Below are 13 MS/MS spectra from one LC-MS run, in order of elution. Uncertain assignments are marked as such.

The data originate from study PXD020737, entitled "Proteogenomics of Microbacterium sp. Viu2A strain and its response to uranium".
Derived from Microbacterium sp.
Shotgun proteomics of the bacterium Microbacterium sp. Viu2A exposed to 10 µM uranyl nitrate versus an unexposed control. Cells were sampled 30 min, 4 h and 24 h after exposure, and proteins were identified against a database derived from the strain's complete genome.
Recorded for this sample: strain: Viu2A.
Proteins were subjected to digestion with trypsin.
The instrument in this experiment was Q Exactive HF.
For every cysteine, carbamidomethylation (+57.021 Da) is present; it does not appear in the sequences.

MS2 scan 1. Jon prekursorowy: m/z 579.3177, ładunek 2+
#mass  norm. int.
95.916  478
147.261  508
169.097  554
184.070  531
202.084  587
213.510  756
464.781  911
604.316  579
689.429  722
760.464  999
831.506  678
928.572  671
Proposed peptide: NDPAATIATKR
Confidence: high
Alternatives: -
Mass error: +0.7 ppm | Backbone bonds with an ion: 4 of 10 | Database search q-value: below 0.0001
Peak identities:
int(PA) 169.097
a2 202.084
y9^2 464.781
y6 689.429
y7 760.464
y8 831.506

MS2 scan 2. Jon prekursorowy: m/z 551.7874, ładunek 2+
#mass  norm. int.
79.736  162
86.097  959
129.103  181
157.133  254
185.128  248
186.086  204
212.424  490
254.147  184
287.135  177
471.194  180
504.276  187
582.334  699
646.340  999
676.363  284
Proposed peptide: GQTGLPVQM(ox)R
Confidence: high
Alternatives: -
Mass error: +0.2 ppm | Backbone bonds with an ion: 3 of 9 | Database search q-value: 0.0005
Peak identities:
L/I immonium 86.097
b2 186.086
b3 287.135
y5-CH4SO 582.334
y5 646.340

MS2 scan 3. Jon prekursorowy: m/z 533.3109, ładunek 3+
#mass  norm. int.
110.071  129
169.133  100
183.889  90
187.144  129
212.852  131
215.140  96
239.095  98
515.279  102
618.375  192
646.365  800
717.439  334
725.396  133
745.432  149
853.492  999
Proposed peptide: ARFGTLVPVDRPAAK
Confidence: low
Alternatives: -
Peak identities:
int(TL-CO) 187.144
int(TL) 215.140
b5-H2O 515.279
a6 618.375
b6 646.365
a7 717.439
b7 745.432
y8 853.492

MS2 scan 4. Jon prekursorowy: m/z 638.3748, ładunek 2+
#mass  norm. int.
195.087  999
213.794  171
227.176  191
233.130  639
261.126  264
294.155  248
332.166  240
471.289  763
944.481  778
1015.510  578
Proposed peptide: GHVLLEGVPGVAK
Confidence: high
Alternatives: -
Mass error: +0.3 ppm | Backbone bonds with an ion: 3 of 12 | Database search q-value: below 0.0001
Peak identities:
b2 195.087
int(LL) 227.176
b3 294.155
y5 471.289

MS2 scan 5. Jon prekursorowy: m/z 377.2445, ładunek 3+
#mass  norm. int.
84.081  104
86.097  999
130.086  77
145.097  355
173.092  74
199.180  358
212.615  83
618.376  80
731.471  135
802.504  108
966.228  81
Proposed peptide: LLTALTKLEK
Confidence: high
Alternatives: -
Mass error: -0.1 ppm | Backbone bonds with an ion: 3 of 9 | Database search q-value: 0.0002
Peak identities:
K-NH3 immonium 84.081
L/I immonium 86.097
y1-NH3 130.086
int(TA-CO) 145.097
int(TA) 173.092
a2 199.180
y5 618.376
y6 731.471
y7 802.504

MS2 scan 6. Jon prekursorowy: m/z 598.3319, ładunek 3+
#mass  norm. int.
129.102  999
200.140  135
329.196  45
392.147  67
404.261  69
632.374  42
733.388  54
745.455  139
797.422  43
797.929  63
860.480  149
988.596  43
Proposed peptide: KAKEQVTHSLVYAYR
Confidence: low
Alternatives: -
Peak identities:
b2 200.140
y12^2 733.388
y13^2 797.422
y13^2 13C 797.929

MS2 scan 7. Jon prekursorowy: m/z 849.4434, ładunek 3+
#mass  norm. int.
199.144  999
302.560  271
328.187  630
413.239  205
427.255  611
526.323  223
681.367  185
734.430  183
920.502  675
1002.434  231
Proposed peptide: VVVDLVPNHSSDQHVWFQQALK
Confidence: low
Alternatives: -
Peak identities:
b2 199.144
int(VDL) 328.187
b4 413.239
int(VVDL) 427.255
b5 526.323
y7 920.502

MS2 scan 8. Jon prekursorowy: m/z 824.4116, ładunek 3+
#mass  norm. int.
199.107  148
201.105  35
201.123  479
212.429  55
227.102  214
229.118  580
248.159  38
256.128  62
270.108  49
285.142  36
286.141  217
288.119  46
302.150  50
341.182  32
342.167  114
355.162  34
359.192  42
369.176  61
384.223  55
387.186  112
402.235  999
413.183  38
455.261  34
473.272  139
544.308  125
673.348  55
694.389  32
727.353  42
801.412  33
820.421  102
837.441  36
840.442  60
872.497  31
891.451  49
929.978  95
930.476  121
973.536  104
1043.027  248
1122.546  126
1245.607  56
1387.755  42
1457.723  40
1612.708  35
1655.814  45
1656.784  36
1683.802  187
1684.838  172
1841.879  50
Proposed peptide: VEGTPEWASRLPEQAFEAAPGTK
Confidence: very high
Alternatives: -
Mass error: +0.0 ppm | Backbone bonds with an ion: 13 of 22 | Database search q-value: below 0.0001
Peak identities:
int(TP) 199.107
a2 201.123
int(PE) 227.102
b2 229.118
y2 248.159
int(GTP) 256.128
int(EGT-H2O) 270.108
b3 286.141
int(EGT) 288.119
int(PEQ) 355.162
a4 359.192
b4-H2O 369.176
y4-H2O 384.223
b4 387.186
y4 402.235
int(PEW) 413.183
y5-H2O 455.261
y5 473.272
y6 544.308
y7 673.348
int(PEWASR) 727.353
y15^2 801.412
y8 820.421
y9 891.451
y17^2 929.978
y17^2 13C 930.476
y19^2 1043.027
y12 1245.607
y16-NH3 1655.814

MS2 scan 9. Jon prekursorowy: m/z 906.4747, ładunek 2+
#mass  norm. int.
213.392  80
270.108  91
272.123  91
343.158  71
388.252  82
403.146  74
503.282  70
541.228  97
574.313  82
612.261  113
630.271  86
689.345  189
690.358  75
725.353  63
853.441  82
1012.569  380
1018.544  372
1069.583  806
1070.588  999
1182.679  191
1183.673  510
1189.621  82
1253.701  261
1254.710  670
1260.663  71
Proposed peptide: GTEDGVAIGPLIDADAVAK
Confidence: very high
Alternatives: -
Mass error: +2.0 ppm | Backbone bonds with an ion: 9 of 18 | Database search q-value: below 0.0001 | From protein: NAD-dependent succinate-semialdehyde dehydrogenase (NMQ05_14295, A0ACD4B3R4)
Peak identities:
b3-H2O 270.108
int(DGV) 272.123
int(DGVA) 343.158
y4 388.252
b4 403.146
y5 503.282
b6-H2O 541.228
y6 574.313
b7-H2O 612.261
b7 630.271
y7 689.345
b8-H2O 725.353
y10 1012.569
y11 1069.583
y11 13C 1070.588
y12 1182.679
y13 1253.701

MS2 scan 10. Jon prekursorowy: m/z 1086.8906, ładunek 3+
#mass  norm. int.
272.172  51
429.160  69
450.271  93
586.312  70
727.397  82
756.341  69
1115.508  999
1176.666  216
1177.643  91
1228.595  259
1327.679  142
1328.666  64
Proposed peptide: TKLPDTAPPAAIPTDDVEVVLPESTDQWPR
Confidence: low
Alternatives: -
Peak identities:
y2 272.172
int(PTDD) 429.160
int(PPAAI) 450.271
y4 586.312
b7 727.397
y9 1115.508
b12 1176.666
y10 1228.595
y11 1327.679
b26-NH3^2 1328.666

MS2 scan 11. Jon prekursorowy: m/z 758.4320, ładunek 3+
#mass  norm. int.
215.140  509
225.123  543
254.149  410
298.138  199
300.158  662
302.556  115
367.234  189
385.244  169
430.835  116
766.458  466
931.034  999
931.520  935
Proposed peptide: ELGIPEAIVGRQPFPGPGLGIR
Confidence: low
Alternatives: ELGLPEAIVGRQPFPGPGLGIR, very low
Mass alone cannot separate the I and L versions.
Peak identities, assuming the first:
a2 215.140
b2-H2O 225.123
int(PEA) 298.138
b3 300.158
y8 766.458
y18^2 931.034

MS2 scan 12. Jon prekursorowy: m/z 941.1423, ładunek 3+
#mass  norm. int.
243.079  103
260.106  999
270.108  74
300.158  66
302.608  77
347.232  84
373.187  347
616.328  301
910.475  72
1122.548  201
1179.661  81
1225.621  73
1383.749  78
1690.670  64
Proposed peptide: MQILDAVDAASLRSDIPDFFPGDTVK
Confidence: low
Alternatives: -
Peak identities:
b2-NH3 243.079
b2 260.106
int(PGD) 270.108
y6-NH3^2 300.158
y3 347.232
b3 373.187
y6 616.328
y8 910.475
y10 1122.548

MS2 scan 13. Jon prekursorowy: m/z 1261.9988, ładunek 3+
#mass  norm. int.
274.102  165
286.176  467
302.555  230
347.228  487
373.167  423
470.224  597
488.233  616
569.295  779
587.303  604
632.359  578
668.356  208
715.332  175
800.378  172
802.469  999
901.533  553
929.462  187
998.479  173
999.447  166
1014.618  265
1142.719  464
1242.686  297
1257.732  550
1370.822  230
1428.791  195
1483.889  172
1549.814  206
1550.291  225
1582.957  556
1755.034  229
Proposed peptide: TLASDVVNESGEVLASAGDDVGDVLIDKLVGLGVESIK
Confidence: high
Alternatives: -
Mass error: +1.8 ppm | Backbone bonds with an ion: 16 of 37 | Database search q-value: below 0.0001 | From protein: DNA-directed RNA polymerase subunit beta' (rpoC, A0AAJ5VCT3)
Peak identities:
int(ASD) 274.102
b3 286.176
y3 347.228
b5-H2O 470.224
b5 488.233
b6-H2O 569.295
b6 587.303
y6 632.359
b7-H2O 668.356
y8 802.469
y9 901.533
b9 929.462
b10-H2O 998.479
b10-NH3 999.447
y10 1014.618
y11 1142.719
y12 1257.732
y13 1370.822
y14 1483.889
y31^2 1549.814
y15 1582.957
y17 1755.034